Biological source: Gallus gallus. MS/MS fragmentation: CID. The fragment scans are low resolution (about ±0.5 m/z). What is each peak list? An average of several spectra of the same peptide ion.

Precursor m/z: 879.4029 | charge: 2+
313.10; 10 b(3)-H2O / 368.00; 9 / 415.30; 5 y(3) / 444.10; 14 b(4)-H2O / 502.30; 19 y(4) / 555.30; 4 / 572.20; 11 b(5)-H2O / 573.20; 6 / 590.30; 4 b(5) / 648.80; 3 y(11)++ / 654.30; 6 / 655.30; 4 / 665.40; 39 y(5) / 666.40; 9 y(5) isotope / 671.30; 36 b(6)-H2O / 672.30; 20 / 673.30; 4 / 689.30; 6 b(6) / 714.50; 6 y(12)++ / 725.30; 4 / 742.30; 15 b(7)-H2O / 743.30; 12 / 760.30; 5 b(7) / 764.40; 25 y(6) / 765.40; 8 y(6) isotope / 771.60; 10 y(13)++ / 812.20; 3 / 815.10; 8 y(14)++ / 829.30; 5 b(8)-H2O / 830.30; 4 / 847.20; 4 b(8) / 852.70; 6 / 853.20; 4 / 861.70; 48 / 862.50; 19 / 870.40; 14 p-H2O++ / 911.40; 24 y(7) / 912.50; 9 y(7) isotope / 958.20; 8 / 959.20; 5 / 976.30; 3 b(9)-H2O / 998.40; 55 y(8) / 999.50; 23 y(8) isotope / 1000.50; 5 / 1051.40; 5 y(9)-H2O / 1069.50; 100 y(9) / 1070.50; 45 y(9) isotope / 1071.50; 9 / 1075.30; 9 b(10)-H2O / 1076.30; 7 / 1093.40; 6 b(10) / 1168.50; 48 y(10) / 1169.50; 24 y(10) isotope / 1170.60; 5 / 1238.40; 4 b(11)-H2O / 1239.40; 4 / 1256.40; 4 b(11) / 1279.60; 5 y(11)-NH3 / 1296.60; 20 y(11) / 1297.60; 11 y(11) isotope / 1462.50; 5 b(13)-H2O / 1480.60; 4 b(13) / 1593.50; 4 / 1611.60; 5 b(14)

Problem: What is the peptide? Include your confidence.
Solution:
  ESNMQVASFVYSHMK: 99%